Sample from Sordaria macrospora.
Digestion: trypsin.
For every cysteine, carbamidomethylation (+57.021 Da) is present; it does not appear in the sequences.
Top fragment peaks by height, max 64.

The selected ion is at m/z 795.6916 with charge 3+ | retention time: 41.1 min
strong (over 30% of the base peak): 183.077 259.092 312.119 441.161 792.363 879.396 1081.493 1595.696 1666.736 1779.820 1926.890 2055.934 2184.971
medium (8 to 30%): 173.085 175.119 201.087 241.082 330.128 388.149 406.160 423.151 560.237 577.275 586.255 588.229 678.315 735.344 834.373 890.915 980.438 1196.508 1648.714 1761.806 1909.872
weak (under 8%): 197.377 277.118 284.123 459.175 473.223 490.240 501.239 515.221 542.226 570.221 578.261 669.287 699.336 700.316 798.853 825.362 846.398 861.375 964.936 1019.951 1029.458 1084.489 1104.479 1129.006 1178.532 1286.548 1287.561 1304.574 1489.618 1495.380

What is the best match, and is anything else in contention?
EAEEFLANREDTTSGGTSWER
Chance of being right: 0.99

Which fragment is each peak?
1926.890 y17, 1666.736 y15, 879.396 y8, 792.363 y7, 1779.820 y16, 2055.934 y18, 2184.971 y19, 441.161 b4-H2O, 1595.696 y14, 1081.493 y10, 312.119 b3-H2O, 259.092 internal EE, 183.077 b2-H2O, 735.344 y6, 980.438 y9, 241.082 internal EE-H2O, 201.087 b2, 588.229 b5-H2O, 175.119 y1, 330.128 b3, 577.275 y4, 1196.508 y11, 1909.872 y17-NH3, 1648.714 y15-H2O, 388.149 internal EEF-H2O, 406.160 internal EEF, 678.315 y5, 1761.806 y16-H2O, 560.237 y4-NH3, 1019.951 y18-NH3(2+), 459.175 b4, 515.221 internal NRED, 1084.489 y19-NH3(2+), 1287.561 b11-NH3, 277.118 internal EF, 1286.548 b11-H2O, 825.362 y15-NH3(2+), 490.240 y3, 1304.574 b11, 1489.618 b13-NH3, 861.375 y8-H2O